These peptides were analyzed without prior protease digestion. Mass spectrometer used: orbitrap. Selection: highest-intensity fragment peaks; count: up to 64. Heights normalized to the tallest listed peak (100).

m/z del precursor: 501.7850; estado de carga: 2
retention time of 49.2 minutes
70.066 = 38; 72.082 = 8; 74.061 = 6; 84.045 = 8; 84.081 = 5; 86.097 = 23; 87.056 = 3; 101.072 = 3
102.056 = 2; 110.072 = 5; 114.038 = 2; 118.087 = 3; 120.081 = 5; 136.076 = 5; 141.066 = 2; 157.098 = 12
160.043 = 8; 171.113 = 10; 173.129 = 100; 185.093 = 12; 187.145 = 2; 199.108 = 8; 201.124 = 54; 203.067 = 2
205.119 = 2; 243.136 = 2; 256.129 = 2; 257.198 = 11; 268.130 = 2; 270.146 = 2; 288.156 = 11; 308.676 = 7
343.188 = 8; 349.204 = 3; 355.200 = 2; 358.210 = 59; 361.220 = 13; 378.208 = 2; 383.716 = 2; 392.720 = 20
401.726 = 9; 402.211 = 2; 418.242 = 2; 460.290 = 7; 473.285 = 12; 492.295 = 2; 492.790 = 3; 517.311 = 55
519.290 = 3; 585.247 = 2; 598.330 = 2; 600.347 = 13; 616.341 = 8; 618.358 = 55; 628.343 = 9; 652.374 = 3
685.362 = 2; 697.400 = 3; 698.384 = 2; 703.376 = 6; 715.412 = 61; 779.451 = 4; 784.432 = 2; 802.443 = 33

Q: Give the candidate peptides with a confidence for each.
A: SLSPTGVSRV (0.99)

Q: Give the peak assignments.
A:
70.066: imm. P
72.082: imm. V
74.061: imm. T
86.097: imm. L/I
118.087: y1
157.098: GV internal
171.113: PT-CO internal
173.129: a2
185.093: SP internal
199.108: PT internal
201.124: b2
256.129: PTG internal
270.146: b3-H2O
288.156: b3
349.204: y7-H2O^2
355.200: PTGV internal
358.210: y7^2
361.220: y3
392.720: y8-H2O^2
401.726: y8^2
460.290: y4
517.311: y5
598.330: PTGVSR internal
600.347: y6-H2O
618.358: y6
697.400: y7-H2O
698.384: y7-NH3
715.412: y7
784.432: y8-H2O
802.443: y8

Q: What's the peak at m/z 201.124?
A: Peak at m/z 201.124, assigned b2: the first 2 residues (SL), charge 1+.

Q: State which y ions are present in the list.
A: y1, y3, y4, y5, y6, y7 and y8.

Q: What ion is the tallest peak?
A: The ion a2 gives the peak at m/z 173.129; it corresponds to the first 2 residues (SL), charge 1+, minus CO.